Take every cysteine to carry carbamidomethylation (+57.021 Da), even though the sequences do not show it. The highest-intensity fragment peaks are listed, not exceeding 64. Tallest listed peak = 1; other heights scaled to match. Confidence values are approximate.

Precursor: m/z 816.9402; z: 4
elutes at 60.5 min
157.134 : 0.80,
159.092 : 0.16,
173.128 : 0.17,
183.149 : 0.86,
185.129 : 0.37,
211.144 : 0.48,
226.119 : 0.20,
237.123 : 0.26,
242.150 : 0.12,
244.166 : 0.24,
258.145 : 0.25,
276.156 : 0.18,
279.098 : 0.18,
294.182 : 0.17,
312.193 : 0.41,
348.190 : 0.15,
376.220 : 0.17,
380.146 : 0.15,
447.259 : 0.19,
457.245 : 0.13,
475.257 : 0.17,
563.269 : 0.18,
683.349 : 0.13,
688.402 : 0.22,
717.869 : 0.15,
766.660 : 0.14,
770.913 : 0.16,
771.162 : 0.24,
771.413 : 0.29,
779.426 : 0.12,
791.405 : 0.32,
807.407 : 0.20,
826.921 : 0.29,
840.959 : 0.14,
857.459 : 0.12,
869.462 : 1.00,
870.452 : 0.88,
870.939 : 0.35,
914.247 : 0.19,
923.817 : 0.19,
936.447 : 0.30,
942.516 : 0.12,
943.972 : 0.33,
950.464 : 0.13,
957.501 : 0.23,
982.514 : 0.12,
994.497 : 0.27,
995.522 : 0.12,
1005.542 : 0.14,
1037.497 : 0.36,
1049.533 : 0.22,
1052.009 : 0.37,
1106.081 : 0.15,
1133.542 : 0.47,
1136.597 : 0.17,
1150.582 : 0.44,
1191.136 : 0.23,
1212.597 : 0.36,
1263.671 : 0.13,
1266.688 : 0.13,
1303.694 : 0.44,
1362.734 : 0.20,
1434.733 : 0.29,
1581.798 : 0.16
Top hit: LAPITYPQGLAMAKEIGAVKYLECSALTQK
Match confidence: 90%
Next best: none
PTMs: only the fixed ones
Elemental formula: C147H242N36O43S2
Monoisotopic mass: 3263.7298 Da
Share of listed intensity explained: 39%
Measured neutral mass: 3263.732 Da
Assignments: {"157.13": "a2", "185.13": "b2", "242.15": "int GLA", "258.15": "y2-NH3", "294.18": "int PIT-H2O", "312.19": "int PIT", "376.22": "y3", "475.26": "int PITY", "770.91": "y28⁴⁺", "771.16": "y28⁴⁺ isotope", "771.41": "y28⁴⁺ 2nd isotope", "807.41": "y7", "840.96": "y15²⁺", "869.46": "y24³⁺", "923.82": "y25³⁺", "936.45": "y8", "957.50": "y26³⁺", "1049.53": "y9", "1106.08": "y20²⁺", "1191.14": "y22²⁺", "1212.60": "y10", "1303.69": "y24²⁺"}
Likely also present: AIYDTFSAFGNILSCKVATDEK, charge 3, m/z 817.40; its peaks: y2 276.16, y5 563.27, y8 950.46, y9 1037.50, y10 1150.58, y11 1263.67, y13 1434.73, y14 1581.80

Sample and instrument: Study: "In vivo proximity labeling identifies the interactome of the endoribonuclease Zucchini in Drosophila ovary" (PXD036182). Species sampled: Drosophila melanogaster. Sample details: material: ovary; genotype: transgenic Zucchini-TurboID; treatment: bait: Zucchini-TurboID; extract: streptavidin-enriched biotinylated peptides. The digest was prepared with trypsin. Fragmentation was carried out by HCD, with Orbitrap Eclipse as the instrument.